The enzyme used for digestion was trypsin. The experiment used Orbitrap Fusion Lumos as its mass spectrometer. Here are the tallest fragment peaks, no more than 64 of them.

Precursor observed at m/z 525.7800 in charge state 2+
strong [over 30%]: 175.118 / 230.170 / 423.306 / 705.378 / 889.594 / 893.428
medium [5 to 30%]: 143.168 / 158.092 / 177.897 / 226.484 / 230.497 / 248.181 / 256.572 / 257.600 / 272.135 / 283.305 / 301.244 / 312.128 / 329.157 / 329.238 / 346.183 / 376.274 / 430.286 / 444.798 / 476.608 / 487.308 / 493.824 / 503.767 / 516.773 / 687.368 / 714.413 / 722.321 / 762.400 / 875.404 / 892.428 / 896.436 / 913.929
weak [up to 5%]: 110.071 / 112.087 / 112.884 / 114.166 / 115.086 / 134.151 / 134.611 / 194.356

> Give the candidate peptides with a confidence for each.
  [TMT6plex]-VTGW[Dioxidation]GNR [90%]

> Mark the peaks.
tag ion 230.170; b4 705.378; y1 175.118; b3 487.308; y6 722.321; y3 346.183; a1 301.244; b1 329.238; b4-H2O 687.368; precursor-H2O++ 516.773; b2 430.286; b5 762.400; y1-NH3 158.092; y3-NH3 329.157; y2-NH3 272.135; imm(R-NH3) 112.087

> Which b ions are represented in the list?
b1, b2, b3, b4 and b5.

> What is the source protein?
Prothrombin (F2, P00735, Bos taurus), residues 504 to 510.

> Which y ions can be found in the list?
y1, y3 and y6.